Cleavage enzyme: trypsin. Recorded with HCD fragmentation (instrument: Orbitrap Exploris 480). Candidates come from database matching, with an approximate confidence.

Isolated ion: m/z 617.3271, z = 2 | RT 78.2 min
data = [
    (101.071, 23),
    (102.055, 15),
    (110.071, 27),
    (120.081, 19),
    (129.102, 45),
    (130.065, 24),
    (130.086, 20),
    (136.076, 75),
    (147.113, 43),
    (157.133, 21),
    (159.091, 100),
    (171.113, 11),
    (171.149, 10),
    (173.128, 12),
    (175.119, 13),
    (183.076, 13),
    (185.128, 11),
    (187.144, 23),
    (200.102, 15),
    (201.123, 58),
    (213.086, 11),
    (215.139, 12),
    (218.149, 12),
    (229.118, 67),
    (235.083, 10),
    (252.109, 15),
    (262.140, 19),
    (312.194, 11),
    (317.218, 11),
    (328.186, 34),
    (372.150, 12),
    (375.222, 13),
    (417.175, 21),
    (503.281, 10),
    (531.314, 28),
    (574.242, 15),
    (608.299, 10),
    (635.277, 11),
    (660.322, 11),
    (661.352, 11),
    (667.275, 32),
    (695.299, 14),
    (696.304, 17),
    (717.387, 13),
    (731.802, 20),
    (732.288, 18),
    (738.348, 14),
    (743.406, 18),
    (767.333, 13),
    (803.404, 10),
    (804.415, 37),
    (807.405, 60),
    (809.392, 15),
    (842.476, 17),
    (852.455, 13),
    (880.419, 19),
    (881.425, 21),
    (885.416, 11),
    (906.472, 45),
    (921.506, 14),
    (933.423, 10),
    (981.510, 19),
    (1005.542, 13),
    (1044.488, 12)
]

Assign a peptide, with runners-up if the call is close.
DLVVSM(+15.99)LNQAK 0.99

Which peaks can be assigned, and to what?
{"y(1)": 147.113, "y(2)": 218.149, "y(7)": 807.405, "y(8)": 906.472, "y(9)": 1005.542, "b(2)": 229.118, "b(3)": 328.186, "y(1)-H2O": 129.102, "y(1)-NH3": 130.086, "y(7)-CH4SO": 743.406, "y(8)-CH4SO": 842.476, "a(2)": 201.123, "imm. Q": 101.071}
Another precursor seems to contribute: TLDRDHFM(+15.99)DADEAQSWGVIDK (4+), giving b(2) 215.139, y(2) 262.140, y(3) 375.222, y(5) 531.314, b(6) 738.348, b(7) 885.416